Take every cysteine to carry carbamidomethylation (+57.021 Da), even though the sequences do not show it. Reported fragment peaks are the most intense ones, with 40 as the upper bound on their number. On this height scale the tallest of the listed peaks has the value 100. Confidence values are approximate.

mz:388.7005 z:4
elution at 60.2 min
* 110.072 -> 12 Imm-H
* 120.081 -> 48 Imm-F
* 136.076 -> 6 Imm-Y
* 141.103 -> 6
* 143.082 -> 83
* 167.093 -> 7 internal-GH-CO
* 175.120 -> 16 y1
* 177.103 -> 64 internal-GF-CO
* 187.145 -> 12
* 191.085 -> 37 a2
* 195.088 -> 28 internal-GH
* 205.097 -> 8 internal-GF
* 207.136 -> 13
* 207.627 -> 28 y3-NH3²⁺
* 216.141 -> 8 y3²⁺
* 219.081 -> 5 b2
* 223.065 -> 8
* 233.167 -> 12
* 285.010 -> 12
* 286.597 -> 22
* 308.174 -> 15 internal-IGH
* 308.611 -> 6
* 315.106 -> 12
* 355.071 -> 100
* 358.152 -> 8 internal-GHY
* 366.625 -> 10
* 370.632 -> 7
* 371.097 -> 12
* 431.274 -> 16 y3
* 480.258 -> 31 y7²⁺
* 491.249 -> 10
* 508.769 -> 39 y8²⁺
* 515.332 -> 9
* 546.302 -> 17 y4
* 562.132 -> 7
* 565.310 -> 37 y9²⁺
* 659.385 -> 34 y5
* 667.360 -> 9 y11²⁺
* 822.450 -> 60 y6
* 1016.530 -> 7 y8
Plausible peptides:
#1 SMGFIGHYLDQKR - 0.99
Molecular formula: C69H106N20O19S; Calculated mass: 1550.7664 Da; Precursor error: +4.2 ppm; Protein: ATP-citrate synthase (Acly, Q91V92); Location: 1056-1068; Organism: Mus musculus; Measured neutral mass: 1550.773 Da; Stretches of unproven order: S1-M2, G3-F4, Q11-K12

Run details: Species sampled: Mus musculus. Sample details: strain: MIN6; material: small extracellular vesicles from beta cells; treatment: pro-inflammatory cytokines. Protein cleavage by trypsin. Instrument = Orbitrap Fusion Lumos; fragmentation = HCD.